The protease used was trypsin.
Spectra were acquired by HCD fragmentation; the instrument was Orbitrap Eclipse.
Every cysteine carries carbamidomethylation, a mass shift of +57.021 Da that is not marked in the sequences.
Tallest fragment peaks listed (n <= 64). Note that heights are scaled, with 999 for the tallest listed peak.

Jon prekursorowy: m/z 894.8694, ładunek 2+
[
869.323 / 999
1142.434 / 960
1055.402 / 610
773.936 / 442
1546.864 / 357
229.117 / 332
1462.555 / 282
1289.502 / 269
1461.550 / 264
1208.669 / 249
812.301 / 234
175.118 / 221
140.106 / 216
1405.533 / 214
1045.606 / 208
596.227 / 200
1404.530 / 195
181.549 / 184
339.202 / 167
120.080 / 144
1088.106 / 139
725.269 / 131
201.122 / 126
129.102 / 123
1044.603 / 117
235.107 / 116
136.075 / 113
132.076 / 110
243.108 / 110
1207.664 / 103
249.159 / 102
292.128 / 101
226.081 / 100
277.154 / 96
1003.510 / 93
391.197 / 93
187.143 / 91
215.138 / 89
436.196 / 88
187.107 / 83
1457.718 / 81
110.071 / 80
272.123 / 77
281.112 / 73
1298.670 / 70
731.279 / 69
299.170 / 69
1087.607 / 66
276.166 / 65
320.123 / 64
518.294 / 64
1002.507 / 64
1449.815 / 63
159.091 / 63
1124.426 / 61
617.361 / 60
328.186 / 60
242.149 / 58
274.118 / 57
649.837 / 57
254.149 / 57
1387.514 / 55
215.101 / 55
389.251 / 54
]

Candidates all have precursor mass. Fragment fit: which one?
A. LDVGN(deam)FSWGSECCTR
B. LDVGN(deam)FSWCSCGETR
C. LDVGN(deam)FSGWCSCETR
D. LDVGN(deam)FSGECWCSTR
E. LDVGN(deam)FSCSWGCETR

Candidate A, LDVGN(deam)FSWGSECCTR.

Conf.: 99%
Peak annotations:
  120.080 F immonium
  159.091 W immonium
  175.118 y1
  187.107 int. DV-CO
  201.122 a2
  215.101 int. DV
  229.117 b2
  235.107 int. FS
  272.123 int. DVG
  274.118 int. SW
  276.166 y2
  320.123 int. GN(deam)F
  328.186 b3
  436.196 y3
  596.227 y4
  725.269 y5
  731.279 y12++
  812.301 y6
  869.323 y7
  1055.402 y8
  1124.426 y9-H2O
  1142.434 y9
  1289.502 y10
  1387.514 y11-NH3
  1404.530 y11
  1405.533 y11 isotope
  1461.550 y12
  1462.555 y12 isotope